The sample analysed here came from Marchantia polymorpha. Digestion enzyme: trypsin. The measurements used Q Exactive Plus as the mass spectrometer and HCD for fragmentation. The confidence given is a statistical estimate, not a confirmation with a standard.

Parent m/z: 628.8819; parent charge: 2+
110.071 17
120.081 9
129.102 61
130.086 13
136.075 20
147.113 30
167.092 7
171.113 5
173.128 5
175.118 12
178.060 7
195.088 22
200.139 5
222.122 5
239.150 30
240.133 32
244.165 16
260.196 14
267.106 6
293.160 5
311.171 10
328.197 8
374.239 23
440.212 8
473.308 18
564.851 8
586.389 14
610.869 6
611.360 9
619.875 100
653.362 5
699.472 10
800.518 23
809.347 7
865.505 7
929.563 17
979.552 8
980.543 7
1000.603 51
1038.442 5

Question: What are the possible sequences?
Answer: QKAETLLVNIK (secure)

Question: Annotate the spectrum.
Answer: y_1-H2O 129.102, y_1-NH3 130.086, y_1 147.113, internal KA 200.139, b_2-H2O 239.150, b_2-NH3 240.133, y_2 260.196, b_3-NH3 311.171, b_3 328.197, y_3 374.239, b_4-NH3 440.212, y_4 473.308, y_10²⁺ 564.851, y_5 586.389, p-H2O²⁺ 619.875, b_6-H2O 653.362, y_6 699.472, y_7 800.518, b_8-H2O 865.505, y_8 929.563, b_9-H2O 979.552, b_9-NH3 980.543, y_9 1000.603

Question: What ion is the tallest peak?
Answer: mz=619.875; ion=p-H2O²⁺; description=the whole peptide after loss of water

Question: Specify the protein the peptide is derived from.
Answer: Tubulin--tyrosine ligase-like protein 12 SET-like domain-containing protein (AXG93_2584s1530, A0A176VGM5), residues 123 to 133 (other genes whose proteins hold it: 1).

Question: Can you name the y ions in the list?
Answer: y1, y2, y3, y4, y5, y6, y7, y8, y9 and y10.

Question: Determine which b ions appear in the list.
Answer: b3.